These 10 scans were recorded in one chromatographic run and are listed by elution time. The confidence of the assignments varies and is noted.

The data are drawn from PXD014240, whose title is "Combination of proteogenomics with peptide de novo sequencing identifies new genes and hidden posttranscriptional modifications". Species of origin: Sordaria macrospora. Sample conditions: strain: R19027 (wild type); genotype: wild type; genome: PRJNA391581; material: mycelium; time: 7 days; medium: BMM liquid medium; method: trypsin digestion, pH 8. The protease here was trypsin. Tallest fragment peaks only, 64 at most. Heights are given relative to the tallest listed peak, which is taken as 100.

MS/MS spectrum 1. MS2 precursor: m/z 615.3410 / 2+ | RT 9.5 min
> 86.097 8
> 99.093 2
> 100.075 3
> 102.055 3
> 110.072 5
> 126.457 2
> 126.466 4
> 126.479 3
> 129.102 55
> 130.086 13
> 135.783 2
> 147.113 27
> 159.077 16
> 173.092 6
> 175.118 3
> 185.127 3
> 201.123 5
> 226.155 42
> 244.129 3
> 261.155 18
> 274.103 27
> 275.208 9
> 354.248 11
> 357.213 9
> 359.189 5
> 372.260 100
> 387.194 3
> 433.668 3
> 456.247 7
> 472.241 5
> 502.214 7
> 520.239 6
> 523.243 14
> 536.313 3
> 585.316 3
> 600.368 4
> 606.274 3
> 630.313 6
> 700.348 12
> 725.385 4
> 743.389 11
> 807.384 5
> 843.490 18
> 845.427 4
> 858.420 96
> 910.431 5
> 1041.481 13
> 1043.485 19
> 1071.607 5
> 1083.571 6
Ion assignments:
mz,ion
147.113,y1 +K
275.208,y2 +K
372.260,y3 +P
600.368,y5 +LD
843.490,y7 +DK
1071.607,y9 +DI
536.313,y9++
159.077,b2 +SA
274.103,b3 +D
387.194,b4 +I
502.214,b5 +D
630.313,b6 +K
743.389,b7 +L
858.420,b8 +D
1083.571,b10 +PK
129.102,y1-H2O
130.086,y1-NH3
354.248,y3-H2O
725.385,b7-H2O
226.155,PK internal
244.129,DK internal
357.213,IDK internal
472.241,DIDK internal
86.097,immonium L/I
Interpretation: SADIDKLDPKK (confidence 0.99)
Precursor mass error: +0.9 ppm
Explained intensity: 76%
Backbone bonds with an ion: 9 of 10
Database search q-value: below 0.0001

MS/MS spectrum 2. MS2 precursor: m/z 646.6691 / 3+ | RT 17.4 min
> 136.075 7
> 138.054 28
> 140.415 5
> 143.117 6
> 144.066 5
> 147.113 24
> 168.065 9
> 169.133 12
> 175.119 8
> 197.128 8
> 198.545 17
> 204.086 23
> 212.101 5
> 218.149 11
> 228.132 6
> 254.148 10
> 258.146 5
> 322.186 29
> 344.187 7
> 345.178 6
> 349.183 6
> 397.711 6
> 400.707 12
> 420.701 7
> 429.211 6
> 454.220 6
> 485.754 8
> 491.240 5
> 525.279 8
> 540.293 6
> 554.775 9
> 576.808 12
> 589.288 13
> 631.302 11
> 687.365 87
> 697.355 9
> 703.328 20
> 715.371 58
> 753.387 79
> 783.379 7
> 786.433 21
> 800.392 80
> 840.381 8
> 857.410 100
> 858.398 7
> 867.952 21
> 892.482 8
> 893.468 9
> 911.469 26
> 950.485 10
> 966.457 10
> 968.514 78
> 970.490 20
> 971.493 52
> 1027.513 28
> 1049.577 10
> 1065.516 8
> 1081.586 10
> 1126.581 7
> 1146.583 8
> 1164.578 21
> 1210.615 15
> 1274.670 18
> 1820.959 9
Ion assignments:
mz,ion
147.113,y1 +K
589.288,y5
703.328,y6 +N
800.392,y7 +P
857.410,y8 +G
429.211,y8++
970.490,y9 +I
485.754,y9++
1027.513,y10 +G
1126.581,y11 +V
715.371,b9
968.514,b12 +PVG
1081.586,b13 +I
258.146,y2-NH3
840.381,y8-NH3
420.701,y8-NH3++
753.387,y16-H2O++
525.279,b7-H2O
697.355,b9-H2O
349.183,b9-H2O++
397.711,b10-H2O++
893.468,b11-H2O
169.133,PV-CO internal
197.128,PV internal
212.101,PN internal
228.132,GIG internal
254.148,PVG internal
Interpretation: KAGTGAGTAPVGIGPNGQEQK (confidence 0.90)
Precursor mass error: -5.8 ppm
Explained intensity: 53%
Backbone bonds with an ion: 9 of 20
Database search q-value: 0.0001

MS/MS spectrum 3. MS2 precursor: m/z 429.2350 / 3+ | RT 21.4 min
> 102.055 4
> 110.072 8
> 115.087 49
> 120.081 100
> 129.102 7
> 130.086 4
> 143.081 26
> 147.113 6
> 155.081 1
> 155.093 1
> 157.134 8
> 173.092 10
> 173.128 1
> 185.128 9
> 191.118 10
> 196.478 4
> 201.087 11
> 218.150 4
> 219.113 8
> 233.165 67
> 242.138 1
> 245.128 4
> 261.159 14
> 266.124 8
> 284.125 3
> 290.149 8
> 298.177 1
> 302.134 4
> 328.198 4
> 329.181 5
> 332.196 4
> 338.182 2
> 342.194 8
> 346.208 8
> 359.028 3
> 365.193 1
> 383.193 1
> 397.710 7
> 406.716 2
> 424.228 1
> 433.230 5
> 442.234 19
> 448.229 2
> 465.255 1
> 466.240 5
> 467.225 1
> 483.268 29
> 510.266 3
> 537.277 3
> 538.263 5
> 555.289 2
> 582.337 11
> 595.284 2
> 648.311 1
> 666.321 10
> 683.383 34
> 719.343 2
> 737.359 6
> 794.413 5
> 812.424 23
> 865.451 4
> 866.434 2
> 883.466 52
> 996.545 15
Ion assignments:
mz,ion
290.149,y2 +DR
537.277,y9++
683.383,b6
342.194,b6++
812.424,b7 +E
406.716,b7++
883.466,b8 +A
442.234,b8++
996.545,b9 +I
794.413,b7-H2O
397.710,b7-H2O++
865.451,b8-H2O
866.434,b8-NH3
433.230,b8-H2O++
102.055,immonium E
Interpretation: VLEGQREAIDR (confidence 0.25)

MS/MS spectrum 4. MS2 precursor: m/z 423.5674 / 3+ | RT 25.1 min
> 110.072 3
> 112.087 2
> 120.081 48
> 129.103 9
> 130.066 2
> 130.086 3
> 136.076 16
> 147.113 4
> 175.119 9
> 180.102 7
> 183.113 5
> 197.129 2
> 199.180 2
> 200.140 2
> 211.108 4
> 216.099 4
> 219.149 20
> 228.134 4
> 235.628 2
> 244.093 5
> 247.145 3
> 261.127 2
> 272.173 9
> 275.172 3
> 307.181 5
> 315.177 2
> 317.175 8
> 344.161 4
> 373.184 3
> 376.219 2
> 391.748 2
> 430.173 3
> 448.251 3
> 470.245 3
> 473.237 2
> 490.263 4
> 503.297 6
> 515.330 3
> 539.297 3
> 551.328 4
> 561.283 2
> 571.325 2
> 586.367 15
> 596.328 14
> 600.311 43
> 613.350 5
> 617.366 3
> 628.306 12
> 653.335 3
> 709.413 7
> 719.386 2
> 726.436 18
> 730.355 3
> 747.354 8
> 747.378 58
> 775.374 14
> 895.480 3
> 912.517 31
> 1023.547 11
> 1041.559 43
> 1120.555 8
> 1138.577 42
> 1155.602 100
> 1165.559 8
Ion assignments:
mz,ion
175.119,y1 +R
272.173,y2 +P
613.350,y5 +GQR
307.181,y5++
726.436,y6 +L
912.517,y7 +W
1041.559,y8 +E
1155.602,y9 +N
228.134,b2 +IN
596.328,y5-NH3
709.413,y6-NH3
448.251,y7-NH3++
1023.547,y8-H2O
1138.577,y9-NH3
211.108,b2-NH3
490.263,b8-H2O++
200.140,a2
216.099,NE-CO internal
244.093,NE internal
430.173,NEW internal
112.087,immonium R-NH3
Interpretation: INEWLGQRPR (confidence 0.99)
Precursor mass error: +1.4 ppm
Explained intensity: 48%
Backbone bonds with an ion: 7 of 9
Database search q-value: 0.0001

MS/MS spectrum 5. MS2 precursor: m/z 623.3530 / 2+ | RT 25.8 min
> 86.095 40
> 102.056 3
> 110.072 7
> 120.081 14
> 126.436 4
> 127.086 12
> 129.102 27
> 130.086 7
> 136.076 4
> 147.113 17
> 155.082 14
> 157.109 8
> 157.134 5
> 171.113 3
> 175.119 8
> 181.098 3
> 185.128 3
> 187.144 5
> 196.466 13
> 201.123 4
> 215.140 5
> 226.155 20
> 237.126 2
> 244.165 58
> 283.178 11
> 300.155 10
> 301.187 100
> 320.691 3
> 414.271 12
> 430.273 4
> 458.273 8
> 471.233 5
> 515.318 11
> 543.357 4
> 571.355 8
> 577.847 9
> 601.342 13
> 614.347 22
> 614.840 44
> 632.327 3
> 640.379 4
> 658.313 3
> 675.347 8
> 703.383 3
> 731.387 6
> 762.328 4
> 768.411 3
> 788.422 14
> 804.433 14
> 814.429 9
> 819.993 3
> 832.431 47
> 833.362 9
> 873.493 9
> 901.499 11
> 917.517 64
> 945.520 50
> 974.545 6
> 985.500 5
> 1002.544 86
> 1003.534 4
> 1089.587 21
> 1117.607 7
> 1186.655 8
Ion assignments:
mz,ion
147.113,y1 +K
244.165,y2 +P
301.187,y3 +G
414.271,y4 +I
515.318,y5 +T
675.347,y6 +C[Carbamidomethyl]
1089.587,y10
458.273,b4
571.355,b5 +I
731.387,b6 +C[Carbamidomethyl]
832.431,b7 +T
945.520,b8 +I
1002.544,b9 +G
129.102,y1-H2O
130.086,y1-NH3
226.155,y2-H2O
283.178,y3-H2O
814.429,b7-H2O
430.273,a4
543.357,a5
917.517,a8
974.545,a9
614.347,prec-H2O++
614.840,prec-NH3++
127.086,GP-CO internal
155.082,GP internal
171.113,IG internal
187.144,TI-CO internal
201.123,SI internal
215.140,TI internal
86.095,immonium L/I
Interpretation: RTSIIC[Carbamidomethyl]TIGPK (confidence 0.99)
Precursor mass error: +0.3 ppm
Explained intensity: 77%
Backbone bonds with an ion: 8 of 10
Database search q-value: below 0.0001

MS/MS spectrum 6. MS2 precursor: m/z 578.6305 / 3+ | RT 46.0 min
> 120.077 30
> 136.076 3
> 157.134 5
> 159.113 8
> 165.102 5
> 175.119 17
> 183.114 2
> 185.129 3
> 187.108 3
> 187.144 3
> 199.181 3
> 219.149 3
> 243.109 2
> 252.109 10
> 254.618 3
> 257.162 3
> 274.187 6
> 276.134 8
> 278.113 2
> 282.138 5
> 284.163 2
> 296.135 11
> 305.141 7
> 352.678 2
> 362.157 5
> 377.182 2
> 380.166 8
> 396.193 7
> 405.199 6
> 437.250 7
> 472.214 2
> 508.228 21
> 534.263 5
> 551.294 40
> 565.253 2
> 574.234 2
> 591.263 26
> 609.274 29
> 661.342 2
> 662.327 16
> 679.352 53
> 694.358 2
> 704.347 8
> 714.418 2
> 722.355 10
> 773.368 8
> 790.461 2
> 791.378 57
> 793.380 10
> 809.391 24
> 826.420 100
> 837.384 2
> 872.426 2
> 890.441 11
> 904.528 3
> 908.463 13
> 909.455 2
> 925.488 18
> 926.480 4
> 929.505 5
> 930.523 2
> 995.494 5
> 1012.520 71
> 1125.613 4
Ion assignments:
mz,ion
175.119,y1 +R
274.187,y2 +V
437.250,y3 +Y
551.294,y4 +N
679.352,y5 +Q
826.420,y6 +F
925.488,y7 +V
1012.520,y8 +S
1125.613,y9 +L
252.109,b2 +HN
380.166,b3 +Q
508.228,b4 +Q
254.618,b4++
609.274,b5 +T
305.141,b5++
722.355,b6 +L
809.391,b7 +S
405.199,b7++
908.463,b8 +V
257.162,y2-NH3
534.263,y4-NH3
662.327,y5-NH3
995.494,y8-NH3
362.157,b3-H2O
591.263,b5-H2O
296.135,b5-H2O++
704.347,b6-H2O
352.678,b6-H2O++
791.378,b7-H2O
396.193,b7-H2O++
890.441,b8-H2O
159.113,SV-CO internal
187.108,SV internal
243.109,NQ internal
276.134,FQ internal
278.113,NY internal
377.182,NYV internal
472.214,NQQT internal
136.076,immonium Y
Interpretation: HNQQTLSVFQNYVR (confidence 0.99)
Precursor mass error: +3.0 ppm
Explained intensity: 85%
Backbone bonds with an ion: 12 of 13
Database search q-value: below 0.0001

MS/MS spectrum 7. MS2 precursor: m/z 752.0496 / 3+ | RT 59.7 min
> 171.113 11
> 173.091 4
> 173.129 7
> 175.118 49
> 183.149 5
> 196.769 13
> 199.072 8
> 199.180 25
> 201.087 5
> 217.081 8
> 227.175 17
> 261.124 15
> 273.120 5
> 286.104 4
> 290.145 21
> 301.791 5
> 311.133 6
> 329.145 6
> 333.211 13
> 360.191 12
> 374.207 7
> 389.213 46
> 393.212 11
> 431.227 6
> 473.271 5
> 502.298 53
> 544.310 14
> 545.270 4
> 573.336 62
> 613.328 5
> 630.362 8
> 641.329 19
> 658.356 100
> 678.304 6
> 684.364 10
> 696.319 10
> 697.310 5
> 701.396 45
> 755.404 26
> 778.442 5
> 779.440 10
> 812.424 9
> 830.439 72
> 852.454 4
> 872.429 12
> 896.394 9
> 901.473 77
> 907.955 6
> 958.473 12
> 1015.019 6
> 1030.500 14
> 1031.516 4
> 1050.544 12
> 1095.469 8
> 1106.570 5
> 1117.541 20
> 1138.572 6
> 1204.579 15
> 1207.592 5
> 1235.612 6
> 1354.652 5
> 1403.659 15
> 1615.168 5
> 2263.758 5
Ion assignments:
mz,ion
175.118,y1 +R
290.145,y2 +D
389.213,y3 +V
502.298,y4 +I
573.336,y5 +A
701.396,y6 +Q
830.439,y7 +E
901.473,y8 +A
1030.500,y9 +E
1117.541,y10 +S
1204.579,y11 +S
374.207,b3 +LPY
473.271,b4 +V
544.310,b5 +A
658.356,b6 +N
755.404,b7 +P
852.454,b8 +P
1050.544,b10 +PT
273.120,y2-NH3
684.364,y6-NH3
812.424,y7-H2O
641.329,b6-NH3
1207.592,b12-NH3
183.149,a2
630.362,a6
171.113,VA internal
173.091,EA-CO internal
199.072,SE-H2O internal
201.087,EA internal
217.081,SE internal
261.124,PY internal
311.133,AEQ-H2O internal
329.145,AEQ internal
360.191,PYV internal
393.212,PPPT internal
431.227,PYVA internal
545.270,PYVAN internal
Interpretation: LPYVANPPPTSSEAEQAIVDR (confidence 0.99)
Precursor mass error: -0.3 ppm
Explained intensity: 78%
Backbone bonds with an ion: 17 of 20
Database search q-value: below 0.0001

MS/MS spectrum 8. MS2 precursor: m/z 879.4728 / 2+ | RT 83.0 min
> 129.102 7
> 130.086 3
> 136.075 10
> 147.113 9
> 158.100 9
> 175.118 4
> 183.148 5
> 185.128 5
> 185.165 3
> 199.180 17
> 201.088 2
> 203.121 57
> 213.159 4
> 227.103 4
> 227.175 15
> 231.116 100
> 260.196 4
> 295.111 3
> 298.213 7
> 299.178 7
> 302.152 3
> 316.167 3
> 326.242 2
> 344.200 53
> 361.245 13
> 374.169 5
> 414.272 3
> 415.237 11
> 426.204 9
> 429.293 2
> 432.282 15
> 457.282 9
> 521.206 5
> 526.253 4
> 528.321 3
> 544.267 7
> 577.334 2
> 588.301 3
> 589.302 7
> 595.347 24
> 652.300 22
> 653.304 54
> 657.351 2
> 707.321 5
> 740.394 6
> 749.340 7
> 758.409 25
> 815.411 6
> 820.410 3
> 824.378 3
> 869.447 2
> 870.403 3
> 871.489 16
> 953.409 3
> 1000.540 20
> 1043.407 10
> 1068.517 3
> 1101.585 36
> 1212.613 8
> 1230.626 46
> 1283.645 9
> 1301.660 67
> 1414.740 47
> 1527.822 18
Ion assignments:
mz,ion
147.113,y1 +K
260.196,y2 +L
361.245,y3 +T
432.282,y4 +A
595.347,y5 +Y
871.489,y7 +LY
1101.585,y9 +TE
1230.626,y10 +E
1301.660,y11 +A
1414.740,y12 +L
1527.822,y13 +I
231.116,b2 +MV
344.200,b3 +I
457.282,b4 +L
528.321,b5 +A
758.409,b7 +ET
1000.540,b9 +EL
129.102,y1-H2O
130.086,y1-NH3
414.272,y4-H2O
577.334,y5-H2O
1212.613,y10-H2O
1283.645,y11-H2O
740.394,b7-H2O
869.447,b8-H2O
203.121,a2
185.128,LA internal
185.165,VI-CO internal
199.180,IL-CO internal
201.088,AE internal
213.159,VI internal
227.175,IL internal
298.213,ILA internal
326.242,VIL internal
136.075,immonium Y
Interpretation: MVILAETELYYATLK (confidence 0.99)
Precursor mass error: -0.6 ppm
Explained intensity: 76%
Backbone bonds with an ion: 13 of 14
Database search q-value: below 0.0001

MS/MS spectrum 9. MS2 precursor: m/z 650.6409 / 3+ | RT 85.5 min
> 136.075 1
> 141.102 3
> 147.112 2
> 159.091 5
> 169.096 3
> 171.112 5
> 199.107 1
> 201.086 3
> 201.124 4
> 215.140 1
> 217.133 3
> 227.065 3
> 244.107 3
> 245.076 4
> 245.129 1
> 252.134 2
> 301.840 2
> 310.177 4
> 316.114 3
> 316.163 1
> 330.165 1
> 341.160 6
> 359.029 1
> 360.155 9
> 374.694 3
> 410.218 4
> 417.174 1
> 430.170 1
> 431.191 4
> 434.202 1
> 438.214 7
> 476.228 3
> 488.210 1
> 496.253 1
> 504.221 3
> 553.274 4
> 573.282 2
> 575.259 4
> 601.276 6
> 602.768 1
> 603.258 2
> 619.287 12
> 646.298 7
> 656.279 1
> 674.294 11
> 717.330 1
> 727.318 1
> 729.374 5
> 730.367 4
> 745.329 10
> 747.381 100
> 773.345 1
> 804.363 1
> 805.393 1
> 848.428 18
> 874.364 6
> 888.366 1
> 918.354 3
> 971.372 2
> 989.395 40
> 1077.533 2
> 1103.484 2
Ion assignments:
mz,ion
147.112,y1 +K
310.177,y2 +Y
496.253,y3 +W
553.274,y4 +G
747.381,y6 +PP
848.428,y7 +T
169.096,b2 +AP
316.163,b3 +F
431.191,b4 +D
488.210,b5 +G
674.294,b6 +W
745.329,b7 +A
874.364,b8 +E
989.395,b9 +D
656.279,b6-H2O
727.318,b7-H2O
971.372,b9-H2O
141.102,a2
646.298,a6
717.330,a7
171.112,TP-CO internal
199.107,TP internal
201.086,AE internal
215.140,IT internal
217.133,PF-CO internal
227.065,ED-H2O internal
244.107,GW internal
245.076,ED internal
245.129,PF internal
252.134,PPG internal
316.114,AED internal
330.165,DIT internal
341.160,PGW internal
360.155,PFD internal
417.174,PFDG internal
430.170,DGWA internal
438.214,PPGW internal
504.221,PGWY internal
601.276,PPGWY internal
603.258,PFDGW internal
136.075,immonium Y
159.091,immonium W
Interpretation: APFDGWAEDITPPGWYK (confidence 0.99)
Precursor mass error: +0.7 ppm
Explained intensity: 84%
Backbone bonds with an ion: 14 of 16
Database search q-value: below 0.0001

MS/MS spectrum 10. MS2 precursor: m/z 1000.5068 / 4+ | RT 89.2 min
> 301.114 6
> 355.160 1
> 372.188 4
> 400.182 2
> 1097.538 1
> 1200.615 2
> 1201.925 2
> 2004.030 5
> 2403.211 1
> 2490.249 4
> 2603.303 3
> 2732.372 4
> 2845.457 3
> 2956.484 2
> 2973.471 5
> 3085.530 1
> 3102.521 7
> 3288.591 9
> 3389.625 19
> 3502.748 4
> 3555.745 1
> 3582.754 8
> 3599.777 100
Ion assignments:
mz,ion
2004.030,y18
2403.211,y22
2490.249,y23 +S
2603.303,y24 +I
2732.372,y25 +E
2845.457,y26 +I
2973.471,y27 +Q
3102.521,y28 +E
3288.591,y29 +W
3389.625,y30 +T
3502.748,y31 +I
3599.777,y32 +P
1200.615,y32+++
301.114,b3 +ADN
400.182,b4 +V
3555.745,b33
2956.484,y27-NH3
3085.530,y28-NH3
3582.754,y32-NH3
372.188,a4
Interpretation: ADNVPITWEQIEISGVQDNAGRTEEAFQQAVASLRR (confidence 0.90)
Precursor mass error: +2.5 ppm
Explained intensity: 98%
Backbone bonds with an ion: 14 of 35
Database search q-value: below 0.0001